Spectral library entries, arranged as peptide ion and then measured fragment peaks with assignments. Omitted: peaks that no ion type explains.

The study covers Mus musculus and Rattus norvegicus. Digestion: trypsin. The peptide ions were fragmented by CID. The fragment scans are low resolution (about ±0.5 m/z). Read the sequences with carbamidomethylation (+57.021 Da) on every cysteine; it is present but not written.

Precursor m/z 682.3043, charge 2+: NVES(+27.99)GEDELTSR
(214.0 6.4) b2+
(262.0 4.5) y2+
(343.1 7.7) b3+
(363.2 13.9) y3+
(476.2 11.9) y4+
(575.9 6.6) y10++
(605.3 8.2) y5+
(625.3 7.9) y11++
(720.3 22.0) y6+
(849.5 4.9) y7+
(906.4 19.5) y8+
(1001.5 3.5) b9+
(1003.4 7.6) y9-H2O+
(1021.4 41.8) y9+
(1102.4 3.3) b10+
(1132.5 11.1) y10-H2O+
(1150.5 100.0) y10+
(1151.6 2.3) y10+ isotope
Reliability: 0.90